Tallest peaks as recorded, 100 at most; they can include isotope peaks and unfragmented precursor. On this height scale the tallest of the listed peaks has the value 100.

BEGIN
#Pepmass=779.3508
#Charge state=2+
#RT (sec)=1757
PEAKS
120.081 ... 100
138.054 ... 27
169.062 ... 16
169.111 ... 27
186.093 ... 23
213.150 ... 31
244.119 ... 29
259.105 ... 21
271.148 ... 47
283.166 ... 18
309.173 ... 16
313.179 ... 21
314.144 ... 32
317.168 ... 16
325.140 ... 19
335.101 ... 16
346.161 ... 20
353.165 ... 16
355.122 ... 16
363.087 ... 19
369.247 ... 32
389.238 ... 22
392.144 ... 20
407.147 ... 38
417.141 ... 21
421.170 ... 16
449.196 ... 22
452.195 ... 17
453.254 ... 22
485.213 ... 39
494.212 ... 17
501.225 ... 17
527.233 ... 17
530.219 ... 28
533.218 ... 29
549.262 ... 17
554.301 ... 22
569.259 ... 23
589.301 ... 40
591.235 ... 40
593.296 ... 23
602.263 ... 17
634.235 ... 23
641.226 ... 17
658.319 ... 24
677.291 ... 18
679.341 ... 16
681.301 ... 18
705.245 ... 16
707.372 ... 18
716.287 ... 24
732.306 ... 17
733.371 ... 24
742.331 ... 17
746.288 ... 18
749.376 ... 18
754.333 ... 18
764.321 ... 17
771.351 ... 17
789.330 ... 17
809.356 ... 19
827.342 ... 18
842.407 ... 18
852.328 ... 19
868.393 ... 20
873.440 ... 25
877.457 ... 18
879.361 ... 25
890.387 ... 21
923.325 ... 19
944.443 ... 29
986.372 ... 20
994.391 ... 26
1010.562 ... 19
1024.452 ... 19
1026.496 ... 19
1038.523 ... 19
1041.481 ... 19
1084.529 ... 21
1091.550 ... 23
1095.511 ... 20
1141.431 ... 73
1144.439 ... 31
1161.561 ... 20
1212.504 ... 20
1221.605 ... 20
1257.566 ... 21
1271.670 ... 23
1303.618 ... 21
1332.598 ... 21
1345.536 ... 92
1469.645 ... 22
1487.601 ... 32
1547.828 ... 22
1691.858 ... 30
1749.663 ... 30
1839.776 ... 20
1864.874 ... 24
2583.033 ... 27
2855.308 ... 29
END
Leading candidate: IVGFFDDSFSEAHS
Certainty: high, 99%
PTMs: none | Elemental formula: C71H96N16O24 | Theoretical neutral mass: 1556.6783 Da | Precursor error: +5.6 ppm | Intensity explained: 18% | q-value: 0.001 | From protein: Protein disulfide-isomerase A3 (PDIA3, P30101) | Residues: 156-169 | Species: Homo sapiens | Measured neutral mass: 1556.687 Da | Order taken from the database: I1-V2, G3-F4, S10-E11, A12-S14
Peak labels: 120.081: immonium F, 314.144: y3, 530.219: y5, 677.291: y6, 679.341: b6, 764.321: y7, 879.361: y8, 994.391: y9, 1141.431: y10, 1345.536: y12

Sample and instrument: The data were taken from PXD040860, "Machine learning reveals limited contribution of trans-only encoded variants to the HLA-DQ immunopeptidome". Taxon: Homo sapiens. Experimental condition: run type: fraction series; strain: IHW09061; material: HLA-homozygous B lymphoblastoid cells; medium: RPMI with 15% fetal bovine serum and sodium pyruvate; extract: HLA-DQ-bound peptides (SPVL3 antibody affinity eluate); fraction: RP-HPLC fraction 23. Enzyme: none (no digestion step). Mass spectrometer used: TripleTOF 5600.